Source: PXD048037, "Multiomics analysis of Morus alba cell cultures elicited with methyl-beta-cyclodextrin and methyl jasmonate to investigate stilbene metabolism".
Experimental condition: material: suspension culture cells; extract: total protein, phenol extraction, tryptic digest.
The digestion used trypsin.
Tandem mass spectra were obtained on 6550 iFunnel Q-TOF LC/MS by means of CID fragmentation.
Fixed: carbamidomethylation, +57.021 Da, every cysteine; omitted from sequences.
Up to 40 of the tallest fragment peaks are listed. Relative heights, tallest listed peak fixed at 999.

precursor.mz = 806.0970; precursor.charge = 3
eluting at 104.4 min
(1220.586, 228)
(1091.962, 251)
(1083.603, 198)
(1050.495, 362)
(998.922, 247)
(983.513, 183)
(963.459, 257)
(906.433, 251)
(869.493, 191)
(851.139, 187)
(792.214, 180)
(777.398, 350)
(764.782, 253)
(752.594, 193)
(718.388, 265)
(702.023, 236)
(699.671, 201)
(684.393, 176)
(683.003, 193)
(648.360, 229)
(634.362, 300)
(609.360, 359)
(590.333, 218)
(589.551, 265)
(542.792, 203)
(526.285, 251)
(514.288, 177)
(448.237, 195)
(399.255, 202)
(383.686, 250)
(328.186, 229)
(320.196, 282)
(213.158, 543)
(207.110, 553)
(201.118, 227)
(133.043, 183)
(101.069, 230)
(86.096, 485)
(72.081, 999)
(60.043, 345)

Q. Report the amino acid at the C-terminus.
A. Lysine, i.e. K.

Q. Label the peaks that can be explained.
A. 72.081 [imm V], 213.158 [b2], 86.096 [imm L/I], 1050.495 [y10], 609.360 [b6-H2O], 777.398 [y7], 963.459 [y9], 906.433 [y8], 328.186 [b3], 648.360 [y6], 1220.586 [y12], 1083.603 [b10], 448.237 [y4], 514.288 [b5]

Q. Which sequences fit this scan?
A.
- VLDVSLLDEVIAVSGEESIETAK	confident

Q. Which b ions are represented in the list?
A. b2, b3, b5 and b10.